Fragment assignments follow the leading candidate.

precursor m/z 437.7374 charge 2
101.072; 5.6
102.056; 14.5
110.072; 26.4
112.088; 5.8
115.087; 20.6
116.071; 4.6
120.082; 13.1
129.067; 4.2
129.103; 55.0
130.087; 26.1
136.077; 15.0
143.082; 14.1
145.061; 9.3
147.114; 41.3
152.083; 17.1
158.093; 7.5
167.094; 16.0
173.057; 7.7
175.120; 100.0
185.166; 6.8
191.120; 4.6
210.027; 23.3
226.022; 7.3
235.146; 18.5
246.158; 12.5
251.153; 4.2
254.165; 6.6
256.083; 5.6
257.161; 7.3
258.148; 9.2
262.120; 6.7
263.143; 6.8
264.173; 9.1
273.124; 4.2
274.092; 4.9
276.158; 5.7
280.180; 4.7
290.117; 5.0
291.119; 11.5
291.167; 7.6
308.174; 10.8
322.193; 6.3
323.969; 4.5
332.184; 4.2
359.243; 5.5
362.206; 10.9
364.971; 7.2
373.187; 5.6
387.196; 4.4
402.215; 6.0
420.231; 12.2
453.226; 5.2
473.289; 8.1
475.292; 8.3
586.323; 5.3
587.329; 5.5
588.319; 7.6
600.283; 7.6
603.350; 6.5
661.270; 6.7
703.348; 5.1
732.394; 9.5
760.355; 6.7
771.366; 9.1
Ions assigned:
- 147.11: y1 +K
- 291.17: y3 +GS
- 362.21: y4 +A
- 475.29: y5 +L
- 603.35: y6 +Q
- 732.39: y7 +E
- 402.22: y8++ +A
- 143.08: b2 +AA
- 129.10: y1-H2O
- 130.09: y1-NH3
- 586.32: y6-NH3
- 115.09: a2
- 101.07: Imm-Q
- 102.06: Imm-E
Likeliest peptide: AAEQLAGSK 0.99
PTMs: none | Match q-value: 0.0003 | Taxon: Bombyx mori | Neutral mass: 873.460 Da

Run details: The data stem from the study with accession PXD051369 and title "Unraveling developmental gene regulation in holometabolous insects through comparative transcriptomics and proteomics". The biological source of the sample is Bombyx mori. Recorded for this sample: material: whole animal; time: egg, freshly laid (white); stage: egg. Protein cleavage by trypsin. MS instrument: Orbitrap Exploris 480 | fragmentation: HCD.